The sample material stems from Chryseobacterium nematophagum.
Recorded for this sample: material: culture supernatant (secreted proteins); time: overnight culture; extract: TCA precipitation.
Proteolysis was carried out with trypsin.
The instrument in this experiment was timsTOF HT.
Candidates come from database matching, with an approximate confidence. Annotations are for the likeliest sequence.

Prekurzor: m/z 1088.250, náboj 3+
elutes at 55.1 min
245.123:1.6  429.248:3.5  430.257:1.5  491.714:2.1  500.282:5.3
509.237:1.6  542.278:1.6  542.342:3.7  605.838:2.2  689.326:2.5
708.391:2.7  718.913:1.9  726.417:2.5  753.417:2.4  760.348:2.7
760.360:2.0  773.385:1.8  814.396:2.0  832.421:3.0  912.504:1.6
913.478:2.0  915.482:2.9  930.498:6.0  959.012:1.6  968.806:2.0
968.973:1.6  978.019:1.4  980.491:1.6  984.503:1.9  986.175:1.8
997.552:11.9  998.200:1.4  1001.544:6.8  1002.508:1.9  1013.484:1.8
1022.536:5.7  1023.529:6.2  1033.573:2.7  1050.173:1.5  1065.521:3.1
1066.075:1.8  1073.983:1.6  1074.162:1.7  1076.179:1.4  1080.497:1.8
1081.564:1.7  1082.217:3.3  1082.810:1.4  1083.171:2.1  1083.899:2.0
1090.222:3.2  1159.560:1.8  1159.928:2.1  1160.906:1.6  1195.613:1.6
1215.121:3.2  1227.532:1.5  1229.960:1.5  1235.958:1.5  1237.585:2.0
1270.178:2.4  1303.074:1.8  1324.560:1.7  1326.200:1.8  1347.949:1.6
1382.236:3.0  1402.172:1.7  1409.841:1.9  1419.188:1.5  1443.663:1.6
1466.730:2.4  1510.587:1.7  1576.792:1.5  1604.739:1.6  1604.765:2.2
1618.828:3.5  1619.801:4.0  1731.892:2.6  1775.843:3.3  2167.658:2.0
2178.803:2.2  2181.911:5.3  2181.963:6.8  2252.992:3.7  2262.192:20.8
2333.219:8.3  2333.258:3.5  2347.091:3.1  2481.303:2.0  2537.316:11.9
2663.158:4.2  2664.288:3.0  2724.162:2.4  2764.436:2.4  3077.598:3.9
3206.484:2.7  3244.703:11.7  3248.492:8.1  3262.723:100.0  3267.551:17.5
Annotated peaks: 605.84 -> y10++ | 718.91 -> y12++ | 726.42 -> b7 | 912.50 -> b9-H2O | 913.48 -> b9-NH3 | 930.50 -> b9 | 984.50 -> b10-NH3 | 997.55 -> y8 | 1001.54 -> b10 | 1081.56 -> b11-NH3 | 2262.19 -> y20 | 2333.22 -> y21 | 2537.32 -> y23 | 2764.44 -> y25 | 3262.72 -> parent
Proposed sequence: AIINSNLGFAPSNNGENIILNVPPLTEERR
Conf.: 60%
Precursor neutral mass: 3261.728 Da